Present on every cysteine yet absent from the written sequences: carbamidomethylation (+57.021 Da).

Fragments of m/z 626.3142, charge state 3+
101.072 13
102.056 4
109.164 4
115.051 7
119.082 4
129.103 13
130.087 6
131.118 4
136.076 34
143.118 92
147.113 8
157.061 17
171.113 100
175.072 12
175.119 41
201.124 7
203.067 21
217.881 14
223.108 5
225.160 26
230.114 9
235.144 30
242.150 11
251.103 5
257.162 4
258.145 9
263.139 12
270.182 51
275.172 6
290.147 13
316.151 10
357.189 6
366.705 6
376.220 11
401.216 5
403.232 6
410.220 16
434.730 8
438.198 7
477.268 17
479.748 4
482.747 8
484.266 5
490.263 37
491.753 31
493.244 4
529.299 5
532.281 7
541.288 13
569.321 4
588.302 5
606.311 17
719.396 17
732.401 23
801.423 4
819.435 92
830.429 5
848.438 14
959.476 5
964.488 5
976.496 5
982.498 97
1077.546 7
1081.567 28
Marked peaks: b2 at 203.07, y6 at 719.40, y4 at 477.27, y5 at 606.31, y7 at 848.44, y1-H2O at 129.10, imm. Q at 101.07, a2 at 175.07, y3 at 376.22, b3 at 316.15, y2-NH3 at 258.15, y1 at 147.11, y9 at 1077.55, y2 at 275.17, y1-NH3 at 130.09, y5-H2O at 588.30, y8-NH3 at 959.48, y8 at 976.50, y7-H2O at 830.43, imm. E at 102.06, y2-H2O at 257.16, y8-H2O++ at 479.75
Top hit: SDLQNK[+114.0429]TQELETTQK 99%
Mods: a diglycine remnant of ubiquitin on K6; Formula: C76H129N23O32; Monoisotopic mass: 1875.9174 Da; Precursor error: +1.8 ppm; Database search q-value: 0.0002; Protein match: Kinesin-like protein KIF11 (KIF11, P52732); Protein's organism: Homo sapiens; Observed mass: 1875.921 Da; Order not shown by the fragments: S1-D2, Q4-K6

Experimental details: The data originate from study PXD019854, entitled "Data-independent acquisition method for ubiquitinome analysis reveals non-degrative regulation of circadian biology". Source species: Homo sapiens. Digest: trypsin. Instrument and fragmentation method: Q Exactive, HCD.